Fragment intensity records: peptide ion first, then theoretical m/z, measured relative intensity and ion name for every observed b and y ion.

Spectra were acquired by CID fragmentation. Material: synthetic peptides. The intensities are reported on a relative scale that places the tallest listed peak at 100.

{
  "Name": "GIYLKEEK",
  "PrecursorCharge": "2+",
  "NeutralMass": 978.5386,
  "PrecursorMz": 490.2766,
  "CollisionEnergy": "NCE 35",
  "mz": [147.113, 171.113, 276.155, 334.176, 405.198, 447.260, 461.766, 533.293, 575.355, 646.377, 704.398, 809.440, 833.440],
  "ab": [2, 4, 26, 16, 100, 7, 4, 24, 5, 31, 43, 56, 9],
  "annotation": ["y1", "b2", "y2", "b3", "y3", "b4", "y7^2+", "y4", "b5", "y5", "b6", "y6", "b7"]
}

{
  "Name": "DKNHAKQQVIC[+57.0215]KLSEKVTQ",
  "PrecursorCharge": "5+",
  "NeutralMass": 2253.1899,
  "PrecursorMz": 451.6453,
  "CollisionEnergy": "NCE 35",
  "mz": [147.076, 244.129, 248.124, 274.812, 283.638, 302.669, 317.498, 346.185, 347.193, 347.685, 350.521, 358.172, 364.862, 388.216, 402.727, 411.714, 435.580, 441.559, 466.774, 475.744, 478.266, 484.258, 495.231, 520.952, 521.952, 525.278, 546.790, 550.963, 563.650, 566.268, 581.820, 587.329, 593.977, 603.332, 604.330, 633.016, 636.676, 652.866, 661.835, 669.698, 671.030, 691.362, 694.363, 716.895, 725.883, 780.924, 782.425, 804.446, 932.541],
  "ab": [6, 2, 9, 3, 4, 6, 2, 2, 1, 3, 19, 2, 2, 5, 12, 6, 16, 47, 10, 24, 4, 7, 8, 25, 8, 26, 35, 7, 10, 3, 9, 13, 15, 100, 31, 1, 3, 6, 10, 4, 3, 15, 1, 2, 2, 2, 1, 4, 2],
  "annotation": ["y1", "b2", "y2", "b7^3+", "b5^2+", "y5^2+", "b8^3+", "y6^2+", "y3", "b6^2+", "b9^3+", "b3", "y9^3+", "b10^3+", "y7^2+", "b7^2+", "y11^3+", "b11^3+", "y8^2+", "b8^2+", "y12^3+", "b12^3+", "b4", "y13^3+", "b13^3+", "b9^2+", "y9^2+", "b14^3+", "y14^3+", "b5", "b10^2+", "y15^3+", "b15^3+", "y10^2+", "y5", "y16^3+", "b16^3+", "y11^2+", "b11^2+", "b17^3+", "y17^3+", "y6", "b6", "y12^2+", "b12^2+", "y13^2+", "b13^2+", "y7", "y8"]
}

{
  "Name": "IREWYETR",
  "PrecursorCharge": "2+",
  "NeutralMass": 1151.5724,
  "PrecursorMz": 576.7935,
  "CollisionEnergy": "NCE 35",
  "mz": [276.167, 293.161, 374.692, 405.209, 439.214, 442.201, 489.738, 520.251, 568.273, 748.378, 877.420],
  "ab": [30, 6, 6, 15, 1, 1, 3, 2, 100, 11, 40],
  "annotation": ["y2", "b4^2+", "b5^2+", "y3", "b6^2+", "y6^2+", "b7^2+", "y7^2+", "y4", "b5", "b6"]
}

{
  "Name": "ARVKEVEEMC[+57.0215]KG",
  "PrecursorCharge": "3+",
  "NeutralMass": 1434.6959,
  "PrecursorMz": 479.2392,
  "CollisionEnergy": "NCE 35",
  "mz": [204.134, 228.146, 248.106, 292.679, 312.628, 327.214, 342.214, 364.165, 377.149, 406.735, 426.683, 455.309, 471.256, 495.205, 536.776, 555.252, 584.352, 604.786, 616.792, 624.248, 680.839, 682.837, 683.420, 753.291, 812.462, 852.359, 941.505, 981.402, 1072.546],
  "ab": [16, 20, 3, 23, 3, 14, 53, 27, 3, 20, 17, 47, 100, 39, 28, 7, 35, 17, 48, 68, 10, 3, 20, 45, 10, 9, 3, 2, 1],
  "annotation": ["y2", "b2", "y4^2+", "b5^2+", "y5^2+", "b3", "b6^2+", "y3", "y6^2+", "b7^2+", "y7^2+", "b4", "b8^2+", "y4", "b9^2+", "y9^2+", "b5", "y10^2+", "b10^2+", "y5", "b11^2+", "y11^2+", "b6", "y6", "b7", "y7", "b8", "y8", "b9"]
}

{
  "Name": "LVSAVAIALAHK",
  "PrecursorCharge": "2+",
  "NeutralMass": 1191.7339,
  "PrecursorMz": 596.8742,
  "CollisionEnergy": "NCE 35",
  "mz": [213.160, 284.172, 300.192, 326.711, 355.209, 371.229, 411.763, 447.282, 468.293, 470.297, 490.798, 539.330, 540.332, 541.334, 652.414, 654.419, 723.451, 725.456, 822.520, 838.540, 893.557, 909.577, 980.589, 1046.636],
  "ab": [11, 6, 3, 2, 13, 14, 3, 2, 22, 13, 100, 34, 20, 13, 37, 8, 81, 13, 33, 6, 10, 5, 65, 12],
  "annotation": ["b2", "y2", "b3", "y6^2+", "y3", "b4", "y8^2+", "y9^2+", "y4", "b5", "y10^2+", "y5", "y11^2+", "b6", "y6", "b7", "y7", "b8", "y8", "b9", "y9", "b10", "y10", "b11"]
}

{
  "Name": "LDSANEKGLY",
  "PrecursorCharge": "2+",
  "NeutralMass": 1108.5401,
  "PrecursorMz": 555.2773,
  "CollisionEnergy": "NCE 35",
  "mz": [182.081, 229.118, 295.165, 316.150, 352.187, 387.187, 397.706, 408.198, 441.222, 464.740, 480.282, 498.735, 501.230, 609.324, 630.273, 723.367, 758.368, 794.404, 815.389, 881.436, 928.473, 996.463],
  "ab": [42, 24, 7, 6, 2, 4, 4, 2, 18, 25, 13, 3, 5, 12, 9, 36, 6, 12, 11, 68, 100, 9],
  "annotation": ["y1", "b2", "y2", "b3", "y3", "b4", "y7^2+", "b8^2+", "y8^2+", "b9^2+", "y4", "y9^2+", "b5", "y5", "b6", "y6", "b7", "y7", "b8", "y8", "b9", "y9"]
}

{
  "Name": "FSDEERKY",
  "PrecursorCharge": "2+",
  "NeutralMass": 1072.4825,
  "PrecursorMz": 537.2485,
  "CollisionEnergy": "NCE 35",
  "mz": [182.081, 235.108, 298.164, 310.176, 350.135, 362.685, 382.664, 420.198, 446.712, 463.714, 466.277, 479.177, 595.320, 608.220, 724.362, 764.321, 839.389, 892.416, 926.421],
  "ab": [18, 18, 2, 8, 13, 17, 4, 63, 52, 100, 49, 12, 29, 12, 39, 15, 49, 26, 16],
  "annotation": ["y1", "b2", "y4^2+", "y2", "b3", "y5^2+", "b6^2+", "y6^2+", "b7^2+", "y7^2+", "y3", "b4", "y4", "b5", "y5", "b6", "y6", "b7", "y7"]
}

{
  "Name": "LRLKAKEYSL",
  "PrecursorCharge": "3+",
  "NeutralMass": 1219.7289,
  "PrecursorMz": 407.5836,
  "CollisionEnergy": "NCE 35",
  "mz": [132.102, 135.600, 219.134, 256.189, 270.192, 291.708, 355.690, 383.277, 420.277, 501.808, 511.371, 545.324, 554.330, 582.409, 639.335, 710.504],
  "ab": [9, 2, 4, 2, 2, 2, 5, 2, 2, 24, 7, 100, 21, 2, 1, 3],
  "annotation": ["y1", "b2^2+", "y2", "b4^2+", "b2", "b5^2+", "y6^2+", "b3", "b7^2+", "b8^2+", "b4", "b9^2+", "y9^2+", "b5", "y5", "b6"]
}

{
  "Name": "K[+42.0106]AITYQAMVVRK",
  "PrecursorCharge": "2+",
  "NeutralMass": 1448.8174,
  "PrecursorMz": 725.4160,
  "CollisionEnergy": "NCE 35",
  "mz": [242.150, 303.214, 352.218, 355.234, 374.205, 402.282, 416.247, 456.282, 475.244, 497.779, 501.351, 524.778, 548.303, 574.313, 604.845, 619.345, 632.391, 640.363, 652.363, 703.428, 747.404, 818.441, 831.487, 949.481, 994.550, 1048.550, 1095.598, 1147.618, 1208.682, 1279.719, 1303.719],
  "ab": [16, 11, 1, 38, 1, 14, 2, 8, 2, 3, 30, 1, 4, 2, 35, 8, 24, 10, 12, 56, 5, 8, 46, 11, 57, 8, 100, 6, 49, 5, 11],
  "annotation": ["b2", "y2", "y6^2+", "b3", "b6^2+", "y3", "y7^2+", "b4", "b8^2+", "y8^2+", "y4", "b9^2+", "y9^2+", "b10^2+", "y10^2+", "b5", "y5", "y11^2+", "b11^2+", "y6", "b6", "b7", "y7", "b8", "y8", "b9", "y9", "b10", "y10", "y11", "b11"]
}

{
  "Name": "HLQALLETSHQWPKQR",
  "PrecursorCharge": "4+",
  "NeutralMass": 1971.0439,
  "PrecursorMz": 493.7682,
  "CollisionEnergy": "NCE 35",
  "mz": [175.119, 225.627, 251.150, 264.666, 282.169, 303.178, 327.179, 338.711, 356.190, 357.706, 377.537, 379.209, 389.872, 403.232, 421.735, 431.272, 432.886, 450.246, 453.756, 470.581, 482.249, 508.276, 514.600, 528.325, 531.955, 533.781, 563.330, 565.801, 574.641, 584.305, 612.336, 629.831, 648.826, 676.414, 705.368, 714.405, 722.870, 761.910, 797.428, 805.457, 842.463],
  "ab": [3, 2, 10, 1, 8, 1, 3, 9, 5, 4, 4, 8, 23, 4, 14, 3, 12, 47, 7, 34, 12, 3, 1, 10, 2, 35, 74, 4, 12, 100, 12, 3, 81, 23, 66, 8, 2, 4, 7, 8, 4],
  "annotation": ["y1", "b4^2+", "b2", "y4^2+", "b5^2+", "y2", "y7^3+", "b6^2+", "y8^3+", "y5^2+", "b10^3+", "b3", "y9^3+", "b7^2+", "y6^2+", "y3", "y10^3+", "b4", "b8^2+", "y11^3+", "b12^3+", "y12^3+", "b13^3+", "y4", "y13^3+", "y8^2+", "b5", "b10^2+", "y14^3+", "y9^2+", "y15^3+", "b11^2+", "y10^2+", "b6", "y11^2+", "y5", "b12^2+", "y12^2+", "y13^2+", "b7", "y6"]
}

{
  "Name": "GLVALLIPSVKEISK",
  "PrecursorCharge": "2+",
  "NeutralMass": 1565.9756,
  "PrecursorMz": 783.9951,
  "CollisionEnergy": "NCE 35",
  "mz": [270.181, 341.218, 347.229, 444.263, 454.302, 476.271, 567.386, 604.366, 613.890, 649.408, 680.471, 698.942, 755.484, 887.520, 1000.604, 1113.688, 1220.761, 1226.772, 1297.809, 1333.845, 1420.877],
  "ab": [3, 5, 1, 1, 13, 2, 34, 2, 4, 6, 17, 3, 2, 100, 39, 26, 3, 6, 3, 6, 1],
  "annotation": ["b3", "b4", "y3", "y8^2+", "b5", "y4", "b6", "y5", "y11^2+", "y12^2+", "b7", "y13^2+", "y14^2+", "y8", "y9", "y10", "b12", "y11", "y12", "b13", "b14"]
}

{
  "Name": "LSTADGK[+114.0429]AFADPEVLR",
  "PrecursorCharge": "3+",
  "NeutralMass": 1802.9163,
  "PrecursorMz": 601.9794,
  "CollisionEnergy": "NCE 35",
  "mz": [201.123, 258.661, 288.203, 302.171, 307.187, 364.701, 373.208, 387.271, 394.201, 400.219, 429.719, 473.753, 488.235, 503.254, 509.272, 516.314, 538.772, 545.257, 613.367, 630.341, 644.812, 658.852, 709.333, 716.365, 728.394, 751.884, 758.868, 787.394, 799.431, 802.407, 815.410, 845.923, 858.432, 946.499, 1005.500, 1017.536, 1076.537, 1191.564],
  "ab": [7, 1, 4, 1, 36, 10, 5, 6, 4, 3, 9, 14, 23, 17, 9, 10, 12, 7, 61, 3, 2, 21, 2, 26, 34, 21, 3, 9, 27, 100, 3, 15, 10, 6, 3, 3, 3, 6],
  "annotation": ["b2", "y4^2+", "y2", "b3", "y5^2+", "y6^2+", "b4", "y3", "b7^2+", "y7^2+", "b8^2+", "y8^2+", "b5", "b9^2+", "y9^2+", "y4", "b10^2+", "b6", "y5", "y10^2+", "b12^2+", "y11^2+", "b13^2+", "y12^2+", "y6", "y13^2+", "b14^2+", "b7", "y7", "y14^2+", "b15^2+", "y15^2+", "b8", "y8", "b9", "y9", "b10", "b11"]
}

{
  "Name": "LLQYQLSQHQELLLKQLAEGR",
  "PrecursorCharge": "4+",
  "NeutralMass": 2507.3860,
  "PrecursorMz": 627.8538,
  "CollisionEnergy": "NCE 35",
  "mz": [227.175, 355.234, 432.220, 512.295, 545.304, 554.981, 570.859, 583.992, 664.373, 673.363, 684.849, 699.409, 718.727, 741.391, 759.440, 761.413, 767.939, 797.933, 799.108, 875.484, 932.026],
  "ab": [4, 2, 1, 2, 1, 1, 2, 13, 5, 2, 1, 1, 53, 1, 2, 100, 2, 1, 4, 2, 2],
  "annotation": ["b2", "b3", "y4", "y13^3+", "y5", "y14^3+", "y10^2+", "y15^3+", "y17^3+", "y6", "b11^2+", "y12^2+", "y18^3+", "b12^2+", "b6", "y19^3+", "y13^2+", "b13^2+", "y20^3+", "y15^2+", "y16^2+"]
}

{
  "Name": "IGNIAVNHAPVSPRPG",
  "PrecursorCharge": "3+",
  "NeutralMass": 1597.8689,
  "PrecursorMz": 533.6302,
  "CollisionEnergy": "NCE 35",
  "mz": [171.113, 257.143, 285.156, 329.193, 355.203, 390.722, 398.240, 410.227, 426.246, 445.746, 459.251, 469.277, 494.272, 513.278, 516.273, 543.806, 565.807, 568.345, 587.322, 601.325, 612.346, 657.867, 682.388, 709.399, 713.899, 714.889, 743.400, 762.426, 780.436, 819.447, 890.484],
  "ab": [3, 2, 15, 1, 21, 5, 15, 2, 8, 14, 5, 12, 5, 16, 27, 3, 40, 2, 3, 100, 5, 19, 2, 36, 3, 48, 58, 3, 3, 2, 8],
  "annotation": ["b2", "y5^2+", "b3", "y3", "y7^2+", "y8^2+", "b4", "b8^2+", "y4", "b9^2+", "y9^2+", "b5", "b10^2+", "y5", "y10^2+", "b11^2+", "y11^2+", "b6", "b12^2+", "y12^2+", "y6", "y13^2+", "b7", "y7", "b14^2+", "y14^2+", "y15^2+", "b15^2+", "y8", "b8", "b9"]
}